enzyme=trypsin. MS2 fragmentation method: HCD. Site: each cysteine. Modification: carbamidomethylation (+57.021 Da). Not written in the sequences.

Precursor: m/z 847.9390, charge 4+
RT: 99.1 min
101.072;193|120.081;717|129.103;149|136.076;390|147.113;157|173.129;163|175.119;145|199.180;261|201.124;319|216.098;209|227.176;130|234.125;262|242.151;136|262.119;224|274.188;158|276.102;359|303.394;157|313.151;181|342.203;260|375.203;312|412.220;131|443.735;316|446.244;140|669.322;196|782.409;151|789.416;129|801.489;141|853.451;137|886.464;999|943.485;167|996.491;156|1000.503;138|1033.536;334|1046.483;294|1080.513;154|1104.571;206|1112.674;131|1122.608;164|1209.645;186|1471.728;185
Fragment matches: 147.113 = y1, 789.416 = y8, 262.119 = b2, 375.203 = b3, 446.244 = b4, 1046.483 = b10, 129.103 = y1-H2O, 234.125 = a2, 216.098 = int AGS, 242.151 = int LAG, 313.151 = int PSQ, 412.220 = int PSQV, 669.322 = int PSQVQE, 101.072 = imm Q, 120.081 = imm F
Best hit: NFLAGSQDNVISQIPSQVQELAFLGSAQAVEK
Estimated confidence: weak, 60%